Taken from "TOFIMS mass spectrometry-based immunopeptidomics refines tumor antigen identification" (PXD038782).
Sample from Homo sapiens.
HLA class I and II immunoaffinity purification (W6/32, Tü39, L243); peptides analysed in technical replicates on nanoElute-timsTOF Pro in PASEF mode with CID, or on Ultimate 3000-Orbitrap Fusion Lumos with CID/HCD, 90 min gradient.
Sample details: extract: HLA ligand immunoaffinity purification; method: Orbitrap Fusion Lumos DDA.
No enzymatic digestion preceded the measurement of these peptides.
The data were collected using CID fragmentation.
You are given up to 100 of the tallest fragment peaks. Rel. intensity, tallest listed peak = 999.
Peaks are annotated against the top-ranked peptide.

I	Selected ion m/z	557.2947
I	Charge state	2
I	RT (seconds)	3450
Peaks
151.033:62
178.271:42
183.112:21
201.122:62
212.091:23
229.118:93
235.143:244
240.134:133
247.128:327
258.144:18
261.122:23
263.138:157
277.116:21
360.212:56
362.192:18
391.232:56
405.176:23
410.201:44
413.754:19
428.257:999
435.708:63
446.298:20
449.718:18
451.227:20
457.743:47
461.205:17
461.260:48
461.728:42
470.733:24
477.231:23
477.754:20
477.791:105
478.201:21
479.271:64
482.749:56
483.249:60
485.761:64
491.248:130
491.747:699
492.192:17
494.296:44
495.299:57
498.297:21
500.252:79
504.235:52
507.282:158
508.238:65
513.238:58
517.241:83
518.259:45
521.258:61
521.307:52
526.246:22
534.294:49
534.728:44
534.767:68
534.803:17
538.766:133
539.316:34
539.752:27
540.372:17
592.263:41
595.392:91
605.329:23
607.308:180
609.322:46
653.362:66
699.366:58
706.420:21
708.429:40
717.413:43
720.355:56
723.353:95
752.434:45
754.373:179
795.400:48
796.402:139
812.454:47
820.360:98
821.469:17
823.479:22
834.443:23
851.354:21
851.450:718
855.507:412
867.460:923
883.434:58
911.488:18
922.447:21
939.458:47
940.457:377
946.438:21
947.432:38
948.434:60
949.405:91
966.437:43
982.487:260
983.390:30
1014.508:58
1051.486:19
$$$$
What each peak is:
- 867.460: b7
- 851.450: y7
- 491.747: b8++
- 247.128: y2
- 982.487: b8
- 235.143: a2
- 607.308: b5
- 754.373: b6
- 507.282: y4
- 263.138: b2
- 723.353: y6
- 229.118: y2-H2O
- 508.238: int(YKSE)
- 1014.508: y8
- 391.232: b3
- 360.212: y3
- 477.231: int(SEFI)
- 277.116: int(EF)
Likeliest peptide: VYKSEFIDL
Confidence: very strong
Modified residues: none
Formula: C53H80N10O16
Calculated mass: 1112.5754 Da
Cleavages seen: 7 of 8
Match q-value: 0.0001
Protein: DNA-directed RNA polymerase I subunit RPA2 (POLR1B, Q9H9Y6)
Protein's organism: Homo sapiens
Measured neutral mass: 1112.575 Da
Residues the ladder does not order: S4-E5
Another precursor seems to contribute: ATGSWDSFLK (2+), giving y4 494.296, y5 609.322, y6 795.400, y8 939.458